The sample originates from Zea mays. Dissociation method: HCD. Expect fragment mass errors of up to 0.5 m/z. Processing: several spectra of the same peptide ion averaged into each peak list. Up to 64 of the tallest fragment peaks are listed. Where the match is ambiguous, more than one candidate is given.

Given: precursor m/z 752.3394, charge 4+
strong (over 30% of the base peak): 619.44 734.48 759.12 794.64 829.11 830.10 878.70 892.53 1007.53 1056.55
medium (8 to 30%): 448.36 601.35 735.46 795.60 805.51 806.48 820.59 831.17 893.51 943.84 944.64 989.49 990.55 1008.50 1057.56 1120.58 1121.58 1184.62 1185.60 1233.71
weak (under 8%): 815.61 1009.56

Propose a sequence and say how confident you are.
LHFHDC[+57.0215]FVQGC[+57.0215]DASVLIDSADGNTAEK
ID confidence: very high, 99%

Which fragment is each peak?
448.36 [y4] | 601.35 [y6-H2O] | 619.44 [y6] | 734.48 [y7] | 735.46 [y7+i] | 759.12 [b12(2+)] | 794.64 [b13(2+)] | 805.51 [y8] | 806.48 [y8+i] | 829.11 [b14-H2O(2+)] | 878.70 [b15-H2O(2+)] | 892.53 [y9] | 893.51 [y9+i] | 943.84 [b16(2+)] | 989.49 [y10-H2O] | 1007.53 [y10] | 1008.50 [y10+i] | 1056.55 [b8] | 1057.56 [b8+i] | 1120.58 [y11] | 1121.58 [y11+i] | 1184.62 [b9] | 1185.60 [b9+i] | 1233.71 [y12]

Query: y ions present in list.
y4, y6, y7, y8, y9, y10, y11 and y12.

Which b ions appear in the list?
b8, b9, b12, b13 and b16.

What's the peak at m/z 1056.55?
The ion b8 gives the peak at m/z 1056.55; it corresponds to the first 8 residues (LHFHDCFV), charge 1+.